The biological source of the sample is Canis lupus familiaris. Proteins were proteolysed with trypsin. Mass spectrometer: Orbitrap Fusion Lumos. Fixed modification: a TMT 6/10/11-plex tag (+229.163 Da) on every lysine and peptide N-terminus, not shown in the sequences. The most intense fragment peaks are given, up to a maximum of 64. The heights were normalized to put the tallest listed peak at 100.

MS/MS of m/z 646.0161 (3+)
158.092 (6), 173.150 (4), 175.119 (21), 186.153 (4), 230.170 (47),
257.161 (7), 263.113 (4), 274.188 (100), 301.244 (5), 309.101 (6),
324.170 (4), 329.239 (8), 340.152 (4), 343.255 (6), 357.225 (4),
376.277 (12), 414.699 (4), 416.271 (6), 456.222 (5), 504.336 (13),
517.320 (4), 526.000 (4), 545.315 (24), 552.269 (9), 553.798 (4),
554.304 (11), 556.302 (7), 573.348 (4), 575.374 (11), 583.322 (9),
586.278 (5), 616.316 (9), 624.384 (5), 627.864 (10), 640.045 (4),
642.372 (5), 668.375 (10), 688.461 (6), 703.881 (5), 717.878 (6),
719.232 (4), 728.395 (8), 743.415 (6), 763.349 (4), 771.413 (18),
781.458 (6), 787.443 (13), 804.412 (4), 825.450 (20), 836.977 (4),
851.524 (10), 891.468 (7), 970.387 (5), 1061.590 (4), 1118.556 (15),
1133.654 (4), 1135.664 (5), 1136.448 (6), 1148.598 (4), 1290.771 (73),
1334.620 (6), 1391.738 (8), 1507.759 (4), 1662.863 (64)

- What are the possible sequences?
  VSEPEPSRPPELDVR, probability 99%

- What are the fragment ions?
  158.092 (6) [y1-17], 173.150 (4) [?], 175.119 (21) [y1], 186.153 (4) [?], 230.170 (47) [tag ion],
257.161 (7) [y2-17], 263.113 (4) [?], 274.188 (100) [y2], 301.244 (5) [a1], 309.101 (6) [?],
324.170 (4) [?], 329.239 (8) [b1], 340.152 (4) [?], 343.255 (6) [?], 357.225 (4) [?],
376.277 (12) [?], 414.699 (4) [?], 416.271 (6) [b2], 456.222 (5) [?], 504.336 (13) [?],
517.320 (4) [a3], 526.000 (4) [?], 545.315 (24) [b3], 552.269 (9) [internal PPELD], 553.798 (4) [?],
554.304 (11) [?], 556.302 (7) [b8^2], 573.348 (4) [?], 575.374 (11) [?], 583.322 (9) [y10^2],
586.278 (5) [?], 616.316 (9) [?], 624.384 (5) [?], 627.864 (10) [?], 640.045 (4) [?],
642.372 (5) [b4], 668.375 (10) [?], 688.461 (6) [?], 703.881 (5) [?], 717.878 (6) [b11^2],
719.232 (4) [?], 728.395 (8) [y6], 743.415 (6) [a5], 763.349 (4) [?], 771.413 (18) [b5],
781.458 (6) [?], 787.443 (13) [?], 804.412 (4) [y14^2], 825.450 (20) [y7], 836.977 (4) [?],
851.524 (10) [?], 891.468 (7) [?], 970.387 (5) [?], 1061.590 (4) [?], 1118.556 (15) [?],
1133.654 (4) [?], 1135.664 (5) [?], 1136.448 (6) [?], 1148.598 (4) [y10-17], 1290.771 (73) [?],
1334.620 (6) [?], 1391.738 (8) [y12], 1507.759 (4) [?], 1662.863 (64) [b13]

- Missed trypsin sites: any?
  It has none.

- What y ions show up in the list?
  y1, y2, y6, y7, y10, y12 and y14.

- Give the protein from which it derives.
  Gem-associated protein 5 (GEMIN5, A0A8C0N1W9), residues 1330 to 1344.